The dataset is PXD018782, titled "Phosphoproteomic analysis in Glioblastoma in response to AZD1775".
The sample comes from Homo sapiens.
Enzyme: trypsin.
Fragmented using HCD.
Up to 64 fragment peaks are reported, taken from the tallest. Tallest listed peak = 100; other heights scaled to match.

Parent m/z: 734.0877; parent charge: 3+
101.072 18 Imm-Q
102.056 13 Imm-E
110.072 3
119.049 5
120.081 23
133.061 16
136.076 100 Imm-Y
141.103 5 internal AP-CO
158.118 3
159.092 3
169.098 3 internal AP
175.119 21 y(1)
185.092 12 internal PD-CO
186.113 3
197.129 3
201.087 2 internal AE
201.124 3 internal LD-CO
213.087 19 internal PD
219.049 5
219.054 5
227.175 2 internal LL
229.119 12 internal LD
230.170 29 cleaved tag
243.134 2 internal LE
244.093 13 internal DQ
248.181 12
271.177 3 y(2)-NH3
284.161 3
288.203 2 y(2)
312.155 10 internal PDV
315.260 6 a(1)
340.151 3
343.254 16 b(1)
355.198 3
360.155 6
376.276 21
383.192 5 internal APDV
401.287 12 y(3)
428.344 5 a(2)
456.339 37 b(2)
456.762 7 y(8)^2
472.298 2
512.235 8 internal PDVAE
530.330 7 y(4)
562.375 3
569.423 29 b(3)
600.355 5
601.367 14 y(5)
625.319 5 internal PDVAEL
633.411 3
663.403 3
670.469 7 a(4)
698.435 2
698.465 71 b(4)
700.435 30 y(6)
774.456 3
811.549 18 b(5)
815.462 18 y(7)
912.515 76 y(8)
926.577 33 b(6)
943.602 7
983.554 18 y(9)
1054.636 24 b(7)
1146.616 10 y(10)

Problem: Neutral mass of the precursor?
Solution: 2199.241 Da, which is the difference m/z − 1.00728 multiplied by 3.

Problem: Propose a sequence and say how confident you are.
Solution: (tmt)-LLLELDQYAPDVAELIR [secure]

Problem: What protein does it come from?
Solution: GPI-anchor transamidase component PIGU (PIGU, Q9H490), residues 112 to 128.